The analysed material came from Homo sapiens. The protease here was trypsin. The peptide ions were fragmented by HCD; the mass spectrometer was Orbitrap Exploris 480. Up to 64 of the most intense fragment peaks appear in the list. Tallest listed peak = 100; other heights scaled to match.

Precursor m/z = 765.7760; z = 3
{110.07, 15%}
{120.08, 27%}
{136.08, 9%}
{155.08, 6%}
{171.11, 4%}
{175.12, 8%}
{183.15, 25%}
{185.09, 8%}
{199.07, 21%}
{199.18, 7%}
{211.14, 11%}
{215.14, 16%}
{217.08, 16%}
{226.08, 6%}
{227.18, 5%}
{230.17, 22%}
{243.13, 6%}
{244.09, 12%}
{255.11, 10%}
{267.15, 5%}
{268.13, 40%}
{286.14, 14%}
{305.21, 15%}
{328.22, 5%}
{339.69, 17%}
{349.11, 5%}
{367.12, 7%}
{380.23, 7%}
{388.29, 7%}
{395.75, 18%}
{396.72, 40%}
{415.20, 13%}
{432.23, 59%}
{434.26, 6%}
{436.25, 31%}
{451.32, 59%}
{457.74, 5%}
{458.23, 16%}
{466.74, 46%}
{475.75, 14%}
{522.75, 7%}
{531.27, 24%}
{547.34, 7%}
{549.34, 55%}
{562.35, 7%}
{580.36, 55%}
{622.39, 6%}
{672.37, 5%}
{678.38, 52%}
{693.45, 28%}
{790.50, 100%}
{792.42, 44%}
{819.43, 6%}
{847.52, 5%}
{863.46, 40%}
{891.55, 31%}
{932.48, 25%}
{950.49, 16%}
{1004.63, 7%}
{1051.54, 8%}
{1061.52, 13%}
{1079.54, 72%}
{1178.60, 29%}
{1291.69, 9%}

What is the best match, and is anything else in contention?
[TMTpro]-MIENASEVLITPLEK[TMTpro] [confident]

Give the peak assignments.
- y_4, 790.50
- b_7, 1079.54
- y_1, 451.32
- y_2, 580.36
- b_2, 549.34
- b_3, 678.38
- b_4, 792.42
- b_5, 863.46
- y_5, 891.55
- b_1, 436.25
- b_8, 1178.60
- y_3, 693.45
- b_6-H2O, 932.48
- internal-PL-CO, 183.15
- internal-SE-H2O, 199.07
- y_4++, 395.75
- b_6, 950.49
- internal-SE, 217.08
- internal-IT, 215.14
- intact tag, 305.21
- b_7-H2O, 1061.52
- internal-EN, 244.09
- internal-PL, 211.14
- b_9, 1291.69
- a_7, 1051.54
- y_2-H2O, 562.35
- y_6, 1004.63
- internal-LI-CO, 199.18
- internal-EN-H2O, 226.08
- internal-IE, 243.13
- internal-LIT, 328.22
- internal-LI, 227.18

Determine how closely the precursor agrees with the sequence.
The m/z calculates to 765.7757, so the error is +0.4 ppm.

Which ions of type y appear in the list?
y1, y2, y3, y4, y5 and y6.

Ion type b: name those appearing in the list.
b1, b2, b3, b4, b5, b6, b7, b8 and b9.

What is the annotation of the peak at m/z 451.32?
m/z 451.32 is identified as y_1, representing the last residue (K), charge 1+.